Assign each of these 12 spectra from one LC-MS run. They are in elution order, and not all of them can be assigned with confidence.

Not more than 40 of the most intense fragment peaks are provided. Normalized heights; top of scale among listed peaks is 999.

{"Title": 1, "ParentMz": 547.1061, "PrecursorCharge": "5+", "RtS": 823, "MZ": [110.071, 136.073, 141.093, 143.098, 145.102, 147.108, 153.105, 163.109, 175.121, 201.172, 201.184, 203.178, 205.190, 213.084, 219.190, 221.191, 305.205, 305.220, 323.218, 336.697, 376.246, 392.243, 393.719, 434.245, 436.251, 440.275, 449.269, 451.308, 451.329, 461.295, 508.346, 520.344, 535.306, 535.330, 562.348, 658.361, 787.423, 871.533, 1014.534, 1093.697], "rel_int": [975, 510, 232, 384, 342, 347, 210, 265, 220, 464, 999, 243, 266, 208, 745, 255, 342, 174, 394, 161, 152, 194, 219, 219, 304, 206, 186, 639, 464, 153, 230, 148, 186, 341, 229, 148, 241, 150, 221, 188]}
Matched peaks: no assignments
Candidate sequences: unassigned

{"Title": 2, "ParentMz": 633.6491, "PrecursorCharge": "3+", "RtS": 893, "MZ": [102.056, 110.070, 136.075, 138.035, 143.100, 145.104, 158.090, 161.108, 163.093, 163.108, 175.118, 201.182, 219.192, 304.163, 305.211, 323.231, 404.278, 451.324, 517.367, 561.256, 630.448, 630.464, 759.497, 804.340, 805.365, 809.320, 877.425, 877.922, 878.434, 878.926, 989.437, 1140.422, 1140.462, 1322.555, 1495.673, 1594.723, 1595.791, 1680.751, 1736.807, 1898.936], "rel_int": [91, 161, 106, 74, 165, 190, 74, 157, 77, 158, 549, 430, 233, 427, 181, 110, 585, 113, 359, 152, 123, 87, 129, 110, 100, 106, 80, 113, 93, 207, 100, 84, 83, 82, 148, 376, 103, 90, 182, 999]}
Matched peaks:
mz,ion
175.118,y1 +R
304.163,y2 +E
561.256,y4 +QE
804.340,y7 +GGE
989.437,y9 +NA
1140.462,y10 +E(na)
1495.673,y13 +LLE
404.278,b1 +(itraq8)-V
517.367,b2 +L
630.448,b3 +L
759.497,b4 +E
1595.791,b12
158.090,y1-NH3
1898.936,precursor
102.056,imm. E
305.211,intact tag
Candidate sequences:
1. (itraq8)-VLLEENAGGEQEER plus a sodium ion in place of a proton (+21.982 Da), site not determined - 90%

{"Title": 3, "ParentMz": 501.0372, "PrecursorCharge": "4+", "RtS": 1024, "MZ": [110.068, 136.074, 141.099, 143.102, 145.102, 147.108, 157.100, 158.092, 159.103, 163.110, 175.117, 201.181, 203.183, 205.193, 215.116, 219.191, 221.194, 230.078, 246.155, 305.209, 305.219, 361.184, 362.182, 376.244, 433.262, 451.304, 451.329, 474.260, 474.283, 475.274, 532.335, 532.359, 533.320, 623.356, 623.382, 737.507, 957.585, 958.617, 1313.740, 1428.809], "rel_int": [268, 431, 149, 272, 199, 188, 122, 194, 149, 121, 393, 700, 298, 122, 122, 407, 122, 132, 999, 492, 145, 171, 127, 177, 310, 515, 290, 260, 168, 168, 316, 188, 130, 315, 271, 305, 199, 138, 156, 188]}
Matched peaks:
mz,ion
175.117,y1 +R
246.155,y2 +A
361.184,y3 +D
474.260,y4 +L
737.507,b1 +(itraq8)-K(itraq8)
957.585,b3 +YG
1313.740,b7
158.092,y1-NH3
136.074,imm. Y
305.209,intact tag
Candidate sequences:
1. (itraq8)-K(itraq8)YGLGADNVLDAR selected as M+1 - 90%
2. (itraq8)-K(itraq8)YGLGADN(deam)VLDAR - 10%
A deamidated peptide is hard to tell from a heavier isotope of the unmodified one.

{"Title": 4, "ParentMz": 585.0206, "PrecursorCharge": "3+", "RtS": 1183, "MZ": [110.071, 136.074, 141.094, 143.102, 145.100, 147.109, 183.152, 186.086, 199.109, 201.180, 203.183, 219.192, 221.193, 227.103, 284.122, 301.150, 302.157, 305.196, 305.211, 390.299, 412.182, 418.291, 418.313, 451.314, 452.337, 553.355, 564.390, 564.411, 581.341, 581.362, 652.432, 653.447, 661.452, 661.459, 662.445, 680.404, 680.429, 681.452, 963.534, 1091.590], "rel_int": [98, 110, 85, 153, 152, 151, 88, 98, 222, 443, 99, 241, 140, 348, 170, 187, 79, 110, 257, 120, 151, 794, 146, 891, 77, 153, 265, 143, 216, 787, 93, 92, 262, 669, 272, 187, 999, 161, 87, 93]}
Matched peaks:
mz,ion
451.314,y1 +K(itraq8)
564.411,y2 +L
661.452,y3 +P
418.291,b1 +(itraq8)-I
581.362,b2 +Y
680.429,b3 +V
963.534,b6 +PEG
1091.590,b7 +Q
390.299,a1
553.355,a2
652.432,a3
186.086,GQ internal
227.103,PE internal
284.122,PEG internal
412.182,PEGQ internal
136.074,imm. Y
305.211,intact tag
Candidate sequences:
1. (itraq8)-IYVPEGQPLK(itraq8) selected as M+1 - 99%

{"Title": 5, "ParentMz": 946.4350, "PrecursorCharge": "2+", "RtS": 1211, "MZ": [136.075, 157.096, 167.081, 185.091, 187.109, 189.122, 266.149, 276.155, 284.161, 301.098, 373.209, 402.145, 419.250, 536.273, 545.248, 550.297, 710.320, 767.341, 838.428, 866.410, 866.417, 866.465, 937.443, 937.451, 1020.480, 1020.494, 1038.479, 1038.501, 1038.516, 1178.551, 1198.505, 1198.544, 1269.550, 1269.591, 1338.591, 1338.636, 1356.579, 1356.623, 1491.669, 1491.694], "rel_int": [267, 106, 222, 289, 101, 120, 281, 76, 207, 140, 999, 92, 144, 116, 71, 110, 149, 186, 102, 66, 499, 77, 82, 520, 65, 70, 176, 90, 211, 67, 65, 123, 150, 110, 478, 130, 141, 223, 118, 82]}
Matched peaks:
mz,ion
189.122,y2 +VA
276.155,y3 +S
373.209,y4 +P
536.273,y5 +Y
419.250,b1 +(itraq8)-N
550.297,b2 +M
710.320,b3 +C(cam)
767.341,b4 +G
866.417,b5 +V
937.451,b6 +A
1038.501,b7 +T
1198.544,b8 +C(cam)
1269.550,b9 +A
1356.623,b10 +S
1020.494,b7-H2O
1338.591,b10-H2O
937.443,precursor-H2O(2+)
157.096,GV internal
167.081,PS-H2O internal
185.091,PS internal
187.109,SV internal
266.149,PSV-H2O internal
284.161,PSV internal
136.075,imm. Y
Candidate sequences:
1. (itraq8)-NMC(cam)GVATC(cam)ASYPSVA - 75%

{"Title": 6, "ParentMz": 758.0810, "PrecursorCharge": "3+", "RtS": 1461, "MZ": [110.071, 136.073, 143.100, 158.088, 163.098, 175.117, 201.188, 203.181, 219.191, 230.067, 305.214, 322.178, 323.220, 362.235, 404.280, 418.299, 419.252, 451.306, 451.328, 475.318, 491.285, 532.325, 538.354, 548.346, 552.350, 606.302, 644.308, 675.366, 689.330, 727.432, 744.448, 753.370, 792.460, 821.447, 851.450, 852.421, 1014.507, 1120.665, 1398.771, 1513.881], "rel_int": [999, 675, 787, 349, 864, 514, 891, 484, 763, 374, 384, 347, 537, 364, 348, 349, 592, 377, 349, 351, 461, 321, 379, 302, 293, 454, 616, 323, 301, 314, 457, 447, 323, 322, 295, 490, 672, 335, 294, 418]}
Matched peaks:
mz,ion
175.117,y1 +R
851.450,y7
1014.507,y8 +Y
1120.665,b8
110.071,imm. H
136.073,imm. Y
305.214,intact tag
Candidate sequences:
1. (itraq8)-RPPTGPPLHYVGPFEFR selected as M+1 - 70%

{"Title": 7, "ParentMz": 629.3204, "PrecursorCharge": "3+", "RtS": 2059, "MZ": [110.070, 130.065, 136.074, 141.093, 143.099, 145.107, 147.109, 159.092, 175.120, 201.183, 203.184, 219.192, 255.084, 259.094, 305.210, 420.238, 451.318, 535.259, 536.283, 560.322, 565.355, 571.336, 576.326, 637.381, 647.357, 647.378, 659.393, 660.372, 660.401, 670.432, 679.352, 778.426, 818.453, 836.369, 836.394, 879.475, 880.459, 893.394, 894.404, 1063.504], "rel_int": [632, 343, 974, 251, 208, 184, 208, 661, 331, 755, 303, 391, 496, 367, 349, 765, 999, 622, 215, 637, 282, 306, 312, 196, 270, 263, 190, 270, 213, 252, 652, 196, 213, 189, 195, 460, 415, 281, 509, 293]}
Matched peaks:
mz,ion
175.120,y1 +R
560.322,y5
659.393,y6 +V
879.475,y8 +GY
420.238,b1 +(itraq8)-D
535.259,b2 +D
836.369,b4 +WD
893.394,b5 +G
1063.504,b7 +LG
136.074,imm. Y
159.092,imm. W
660.401,y6 M+1
894.404,b5 M+1
Candidate sequences:
1. (itraq8)-DDWDGLGYVSNIAR selected as M+1 - 99%

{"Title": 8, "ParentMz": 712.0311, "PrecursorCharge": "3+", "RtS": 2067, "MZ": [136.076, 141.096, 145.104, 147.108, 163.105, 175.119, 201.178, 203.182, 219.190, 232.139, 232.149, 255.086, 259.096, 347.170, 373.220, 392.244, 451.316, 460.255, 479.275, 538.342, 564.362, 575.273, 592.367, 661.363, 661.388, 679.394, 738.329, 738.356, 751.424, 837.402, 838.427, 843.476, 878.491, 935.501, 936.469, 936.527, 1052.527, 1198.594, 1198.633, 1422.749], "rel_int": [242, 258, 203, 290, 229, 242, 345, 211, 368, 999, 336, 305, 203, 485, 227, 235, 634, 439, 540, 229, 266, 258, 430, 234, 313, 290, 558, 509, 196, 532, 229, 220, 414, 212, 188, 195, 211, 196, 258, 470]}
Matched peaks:
mz,ion
175.119,y1 +R
232.139,y2 +G
347.170,y3 +N(deam)
460.255,y4 +I
575.273,y5 +D
738.329,y6 +Y
837.402,y7 +V
936.469,y8 +V
1198.594,y10 +FD
392.244,b1 +(itraq8)-S
479.275,b2 +S
592.367,b3 +L
679.394,b4 +S
878.491,b6 +AQ
935.501,b7 +G
661.388,b4-H2O
564.362,a3
136.076,imm. Y
Candidate sequences:
1. (itraq8)-SSLSAQGFDVVYDIN(deam)GR selected as M+1 - 90%

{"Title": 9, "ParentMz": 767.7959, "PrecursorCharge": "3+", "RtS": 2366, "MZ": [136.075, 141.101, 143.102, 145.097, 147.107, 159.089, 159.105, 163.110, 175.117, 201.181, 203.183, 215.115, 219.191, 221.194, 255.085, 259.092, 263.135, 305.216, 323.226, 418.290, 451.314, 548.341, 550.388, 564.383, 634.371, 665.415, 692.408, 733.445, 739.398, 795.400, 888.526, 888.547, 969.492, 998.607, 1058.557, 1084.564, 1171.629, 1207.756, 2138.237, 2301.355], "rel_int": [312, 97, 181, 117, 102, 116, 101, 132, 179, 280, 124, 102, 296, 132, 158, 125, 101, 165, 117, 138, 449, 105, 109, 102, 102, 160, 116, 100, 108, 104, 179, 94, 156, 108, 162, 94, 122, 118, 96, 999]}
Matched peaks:
mz,ion
451.314,y1 +K(itraq8)
550.388,y2 +V
665.415,y3 +D
1207.756,b5
Candidate sequences:
1. (itraq8)-K(itraq8)IDELVSELDVK(itraq8) selected as M+1 - 70%

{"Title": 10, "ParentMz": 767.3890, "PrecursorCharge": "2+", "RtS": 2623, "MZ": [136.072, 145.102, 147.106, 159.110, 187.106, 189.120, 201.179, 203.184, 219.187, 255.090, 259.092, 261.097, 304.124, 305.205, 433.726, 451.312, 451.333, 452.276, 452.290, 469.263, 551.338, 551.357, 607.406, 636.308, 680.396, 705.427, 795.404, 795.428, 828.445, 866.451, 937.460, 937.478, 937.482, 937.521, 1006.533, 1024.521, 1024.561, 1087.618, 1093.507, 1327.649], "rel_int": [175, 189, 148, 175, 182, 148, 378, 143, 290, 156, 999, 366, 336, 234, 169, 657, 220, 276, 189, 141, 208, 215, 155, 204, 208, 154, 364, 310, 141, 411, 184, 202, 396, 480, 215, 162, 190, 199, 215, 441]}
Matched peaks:
mz,ion
189.120,y2 +VA
452.276,b1 +(itraq8)-F
551.357,b2 +V
680.396,b3 +E
795.428,b4 +N(deam)
866.451,b5 +A
937.482,b6 +A
1024.521,b7 +S
1006.533,b7-H2O
1327.649,b10-H2O
Candidate sequences:
1. (itraq8)-FVEN(deam)AASSFSVA - 99%

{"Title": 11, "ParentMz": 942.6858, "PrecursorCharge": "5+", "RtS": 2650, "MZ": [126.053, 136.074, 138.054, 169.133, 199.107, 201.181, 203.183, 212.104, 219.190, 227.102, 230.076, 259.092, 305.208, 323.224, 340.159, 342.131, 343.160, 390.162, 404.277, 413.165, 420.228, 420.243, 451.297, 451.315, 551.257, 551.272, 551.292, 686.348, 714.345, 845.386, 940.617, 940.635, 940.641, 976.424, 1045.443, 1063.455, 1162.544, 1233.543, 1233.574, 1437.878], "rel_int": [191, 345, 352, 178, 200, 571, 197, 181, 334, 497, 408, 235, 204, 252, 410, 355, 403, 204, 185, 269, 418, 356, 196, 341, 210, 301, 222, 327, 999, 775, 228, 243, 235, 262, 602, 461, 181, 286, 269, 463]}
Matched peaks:
mz,ion
451.315,y1 +K(itraq8)
940.641,y3 +GK(itraq8)
1437.878,y8
420.243,b1 +(itraq8)-D
551.272,b2 +M
714.345,b3 +Y
845.386,b4 +M
976.424,b5 +M
1063.455,b6 +S
1162.544,b7 +V
1233.574,b8 +A
1045.443,b6-H2O
686.348,a3
199.107,PE-CO internal
212.104,PN internal
227.102,PE internal
342.131,PED internal
413.165,APED internal
136.074,imm. Y
Candidate sequences:
1. (itraq8)-DMYMMSVAPEDAPNQPEYVEIGIESGLPVSVN(deam)GK(itraq8)K(itraq8) selected as M+1 - 75%
2. (itraq8)-DMYMMSVAPEDAPN(deam)QPEYVEIGIESGLPVSVN(deam)GK(itraq8)K(itraq8) - 10%
A deamidated peptide is hard to tell from a heavier isotope of the unmodified one.

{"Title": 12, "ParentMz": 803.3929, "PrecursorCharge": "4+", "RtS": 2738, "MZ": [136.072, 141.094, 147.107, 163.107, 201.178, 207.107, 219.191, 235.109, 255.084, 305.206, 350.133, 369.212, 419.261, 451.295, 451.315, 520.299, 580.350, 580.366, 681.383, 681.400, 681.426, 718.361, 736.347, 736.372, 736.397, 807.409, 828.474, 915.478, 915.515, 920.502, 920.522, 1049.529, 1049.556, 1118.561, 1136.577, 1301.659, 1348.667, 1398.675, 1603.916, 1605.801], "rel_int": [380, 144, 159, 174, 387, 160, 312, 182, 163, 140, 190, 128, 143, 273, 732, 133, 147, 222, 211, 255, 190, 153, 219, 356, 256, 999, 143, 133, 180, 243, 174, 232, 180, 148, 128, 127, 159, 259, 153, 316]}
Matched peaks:
mz,ion
451.315,y1 +K(itraq8)
580.366,y2 +E
681.400,y3 +T
828.474,y4 +F
915.515,y5 +S
1348.667,y9
718.361,y10(2+) +S
419.261,b1 +(itraq8)-N
520.299,b2 +T
736.372,b4 +SE
807.409,b5 +A
920.502,b6 +L
1049.529,b7 +E
1136.577,b8 +S
1398.675,b10 +FD
1118.561,b8-H2O
235.109,SF internal
350.133,SFD internal
Candidate sequences:
1. (itraq8)-NTSEALESFDYITSN(deam)GNFSFTEK(itraq8) - 75%
2. (itraq8)-NTSEALESFDYITSNGNFSFTEK(itraq8) selected as M+1 - 15%
3. (itraq8)-NTSEALESFDYITSNGN(deam)FSFTEK(itraq8) - 10%

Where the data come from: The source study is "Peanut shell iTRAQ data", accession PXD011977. The sample was prepared from Arachis hypogaea. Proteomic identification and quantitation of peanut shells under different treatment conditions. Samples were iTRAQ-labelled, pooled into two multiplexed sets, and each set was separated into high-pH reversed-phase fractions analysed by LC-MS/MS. Sample details: run type: fraction series; material: shell; extract: high-pH reversed-phase peptide fraction; itraq channels: mixed treatment conditions. Protease for the digest: trypsin. The peptides were measured on TripleTOF 5600.